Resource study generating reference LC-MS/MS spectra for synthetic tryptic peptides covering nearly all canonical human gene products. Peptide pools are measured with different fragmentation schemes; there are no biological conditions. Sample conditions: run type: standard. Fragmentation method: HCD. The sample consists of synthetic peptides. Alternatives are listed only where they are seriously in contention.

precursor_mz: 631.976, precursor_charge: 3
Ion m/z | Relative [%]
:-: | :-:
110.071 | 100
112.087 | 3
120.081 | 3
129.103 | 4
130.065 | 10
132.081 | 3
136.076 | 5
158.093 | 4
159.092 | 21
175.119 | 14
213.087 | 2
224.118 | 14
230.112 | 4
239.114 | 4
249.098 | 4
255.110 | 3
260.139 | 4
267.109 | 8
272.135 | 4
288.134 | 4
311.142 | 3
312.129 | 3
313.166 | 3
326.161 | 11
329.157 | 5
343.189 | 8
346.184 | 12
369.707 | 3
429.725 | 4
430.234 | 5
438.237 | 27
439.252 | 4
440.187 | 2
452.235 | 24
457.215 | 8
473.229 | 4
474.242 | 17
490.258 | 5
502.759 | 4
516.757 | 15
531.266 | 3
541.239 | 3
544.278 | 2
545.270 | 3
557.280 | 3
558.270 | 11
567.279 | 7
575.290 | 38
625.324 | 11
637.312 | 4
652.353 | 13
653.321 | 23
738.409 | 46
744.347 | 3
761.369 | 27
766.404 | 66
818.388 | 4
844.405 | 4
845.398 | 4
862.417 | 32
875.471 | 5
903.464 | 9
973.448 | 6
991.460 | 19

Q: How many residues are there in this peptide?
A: It has 14 residues.

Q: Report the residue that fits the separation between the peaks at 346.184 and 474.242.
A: The interval measures 128.058 and matches glutamine (Q), residue mass 128.059.

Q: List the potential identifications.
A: WRFYLHETWTQGNR [99%]

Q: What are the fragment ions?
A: 175.119 -> y1 +R; 346.184 -> y3 +GN; 474.242 -> y4 +Q; 575.290 -> y5 +T; 761.369 -> y6 +W; 862.417 -> y7 +T; 991.460 -> y8 +E; 343.189 -> b2 +WR; 490.258 -> b3 +F; 653.321 -> b4 +Y; 766.404 -> b5 +L; 903.464 -> b6 +H; 452.235 -> b6^2+; 516.757 -> b7^2+ +E; 567.279 -> b8^2+ +T; 158.093 -> y1-NH3; 272.135 -> y2-NH3; 329.157 -> y3-NH3; 457.215 -> y4-NH3; 557.280 -> y5-H2O; 744.347 -> y6-NH3; 844.405 -> y7-H2O; 845.398 -> y7-NH3; 973.448 -> y8-H2O; 326.161 -> b2-NH3; 473.229 -> b3-NH3; 625.324 -> a4; 738.409 -> a5; 875.471 -> a6; 230.112 -> internal TQ; 239.114 -> internal HE-CO; 249.098 -> internal HE-H2O; 260.139 -> internal TW-CO; 267.109 -> internal HE; 288.134 -> internal TW; 311.142 -> internal FY; 110.071 -> H immonium; 112.087 -> R-NH3 immonium; 120.081 -> F immonium; 136.076 -> Y immonium; 159.092 -> W immonium

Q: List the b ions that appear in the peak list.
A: b2, b3, b4, b5, b6, b7 and b8.

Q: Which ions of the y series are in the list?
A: y1, y3, y4, y5, y6, y7 and y8.

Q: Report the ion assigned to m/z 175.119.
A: The peak at m/z 175.119 is assigned to y1, which represents the last residue (R), charge 1+.